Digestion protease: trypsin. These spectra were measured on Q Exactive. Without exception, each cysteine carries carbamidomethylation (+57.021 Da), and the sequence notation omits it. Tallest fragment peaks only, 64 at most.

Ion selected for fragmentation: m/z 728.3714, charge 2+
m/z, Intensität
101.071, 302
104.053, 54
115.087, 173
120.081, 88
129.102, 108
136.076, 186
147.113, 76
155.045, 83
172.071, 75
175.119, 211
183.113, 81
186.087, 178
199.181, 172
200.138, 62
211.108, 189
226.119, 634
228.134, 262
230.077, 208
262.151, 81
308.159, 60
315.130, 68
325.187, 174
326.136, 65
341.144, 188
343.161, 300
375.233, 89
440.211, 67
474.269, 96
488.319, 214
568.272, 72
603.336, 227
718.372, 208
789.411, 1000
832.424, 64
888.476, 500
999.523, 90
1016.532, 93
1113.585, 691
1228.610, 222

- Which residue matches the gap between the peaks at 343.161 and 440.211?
  Spacing 97.050 -> proline (P), residue mass 97.053.

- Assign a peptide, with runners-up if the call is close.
  INDPQVADDILSR (confidence 90%)

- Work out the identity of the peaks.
  immonium Q = 101.071 | y1+ = 175.119 | a2+ = 200.138 | b2-NH3+ = 211.108 | internal-PQ = 226.119 | b2+ = 228.134 | internal-ND = 230.077 | y2+ = 262.151 | internal-PQV = 325.187 | b3-NH3+ = 326.136 | internal-DPQ = 341.144 | b3+ = 343.161 | y3+ = 375.233 | b4+ = 440.211 | y4+ = 488.319 | b5+ = 568.272 | y5+ = 603.336 | y6+ = 718.372 | y7+ = 789.411 | y8+ = 888.476 | y9-NH3+ = 999.523 | y9+ = 1016.532 | y10+ = 1113.585 | y11+ = 1228.610

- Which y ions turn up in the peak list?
  y1, y2, y3, y4, y5, y6, y7, y8, y9, y10 and y11.

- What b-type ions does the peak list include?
  b2, b3, b4 and b5.